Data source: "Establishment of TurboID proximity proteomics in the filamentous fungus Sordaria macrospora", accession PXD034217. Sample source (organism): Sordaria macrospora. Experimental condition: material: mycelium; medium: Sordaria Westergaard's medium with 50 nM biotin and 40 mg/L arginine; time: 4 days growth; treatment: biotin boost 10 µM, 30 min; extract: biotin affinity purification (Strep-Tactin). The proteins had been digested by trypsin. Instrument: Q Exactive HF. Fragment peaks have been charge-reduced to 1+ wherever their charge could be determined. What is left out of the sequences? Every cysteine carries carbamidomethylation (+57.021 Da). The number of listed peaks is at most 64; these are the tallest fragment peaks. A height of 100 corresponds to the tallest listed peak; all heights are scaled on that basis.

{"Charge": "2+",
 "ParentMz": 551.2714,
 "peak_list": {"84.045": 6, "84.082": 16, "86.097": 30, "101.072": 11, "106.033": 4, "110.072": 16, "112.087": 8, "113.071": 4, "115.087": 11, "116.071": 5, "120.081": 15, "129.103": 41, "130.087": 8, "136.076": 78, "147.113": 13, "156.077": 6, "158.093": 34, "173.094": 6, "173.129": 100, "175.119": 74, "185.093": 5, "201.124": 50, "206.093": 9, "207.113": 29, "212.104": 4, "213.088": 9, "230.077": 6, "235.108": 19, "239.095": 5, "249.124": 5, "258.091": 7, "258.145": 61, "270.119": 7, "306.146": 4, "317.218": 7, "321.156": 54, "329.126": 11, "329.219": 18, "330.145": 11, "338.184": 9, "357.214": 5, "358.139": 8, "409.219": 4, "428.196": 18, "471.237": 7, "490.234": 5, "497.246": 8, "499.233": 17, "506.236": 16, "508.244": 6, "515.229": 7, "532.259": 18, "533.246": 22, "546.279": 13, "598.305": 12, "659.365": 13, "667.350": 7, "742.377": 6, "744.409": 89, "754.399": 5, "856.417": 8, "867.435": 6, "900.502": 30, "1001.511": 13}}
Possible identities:
  AYAEGLGGLNH, moderate, 70%
Precursor neutral mass: 1100.528 Da
Fragment matches: y1 156.077 | y2 270.119 | y5 497.246 | y5^2+ 249.124 | y7 667.350 | y9 867.435 | b2 235.108 | b3 306.146 | a2 207.113 | imm E-18 84.045 | imm L/I 86.097 | imm H 110.072 | imm Y 136.076